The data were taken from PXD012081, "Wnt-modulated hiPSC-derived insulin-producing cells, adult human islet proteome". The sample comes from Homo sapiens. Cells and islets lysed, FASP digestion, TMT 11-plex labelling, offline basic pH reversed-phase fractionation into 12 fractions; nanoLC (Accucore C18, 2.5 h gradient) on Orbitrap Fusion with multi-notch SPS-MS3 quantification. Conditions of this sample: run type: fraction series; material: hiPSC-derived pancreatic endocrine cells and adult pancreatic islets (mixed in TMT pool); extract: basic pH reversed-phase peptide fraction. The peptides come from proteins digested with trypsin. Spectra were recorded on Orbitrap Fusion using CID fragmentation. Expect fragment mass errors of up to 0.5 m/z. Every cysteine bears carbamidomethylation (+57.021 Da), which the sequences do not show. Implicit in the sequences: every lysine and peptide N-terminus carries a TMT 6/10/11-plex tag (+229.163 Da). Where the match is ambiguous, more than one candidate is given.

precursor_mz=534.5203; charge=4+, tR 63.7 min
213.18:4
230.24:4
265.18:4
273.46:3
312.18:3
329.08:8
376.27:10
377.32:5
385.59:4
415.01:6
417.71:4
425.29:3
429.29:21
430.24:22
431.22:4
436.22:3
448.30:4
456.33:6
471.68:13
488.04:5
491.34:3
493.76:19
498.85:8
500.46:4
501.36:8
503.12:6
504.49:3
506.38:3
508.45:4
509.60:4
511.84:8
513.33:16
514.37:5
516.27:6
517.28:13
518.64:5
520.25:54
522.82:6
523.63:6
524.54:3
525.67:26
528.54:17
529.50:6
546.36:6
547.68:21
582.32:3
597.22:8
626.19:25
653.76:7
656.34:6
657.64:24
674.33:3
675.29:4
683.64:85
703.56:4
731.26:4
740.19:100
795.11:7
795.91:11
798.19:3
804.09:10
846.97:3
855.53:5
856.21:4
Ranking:
* AQ[+0.9840]VQLDSDHLEEDIHR: moderate
* AQVQ[+0.9840]LDSDHLEEDIHR: very weak
The doubt is over which residue is modified.
Protein's organism: Homo sapiens; Neutral mass: 2134.052 Da
Peak identities (best match):
213.18:4 ?
230.24:4 ?
265.18:4 ?
273.46:3 ?
312.18:3 y2
329.08:8 ?
376.27:10 ?
377.32:5 ?
385.59:4 ?
415.01:6 ?
417.71:4 ?
425.29:3 y3
429.29:21 ?
430.24:22 b2
431.22:4 b2 isotope
436.22:3 ?
448.30:4 ?
456.33:6 ?
471.68:13 ?
488.04:5 ?
491.34:3 ?
493.76:19 y12^3+
498.85:8 ?
500.46:4 ?
501.36:8 a3
503.12:6 ?
504.49:3 ?
506.38:3 ?
508.45:4 ?
509.60:4 ?
511.84:8 ?
513.33:16 ?
514.37:5 ?
516.27:6 ?
517.28:13 ?
518.64:5 ?
520.25:54 ?
522.82:6 ?
523.63:6 ?
524.54:3 ?
525.67:26 ?
528.54:17 ?
529.50:6 ?
546.36:6 ?
547.68:21 ?
582.32:3 y9^2+
597.22:8 ?
626.19:25 y10^2+
653.76:7 ?
656.34:6 ?
657.64:24 ?
674.33:3 ?
675.29:4 ?
683.64:85 y11^2+
703.56:4 ?
731.26:4 ?
740.19:100 y12^2+
795.11:7 ?
795.91:11 ?
798.19:3 ?
804.09:10 y13^2+
846.97:3 ?
855.53:5 ?
856.21:4 ?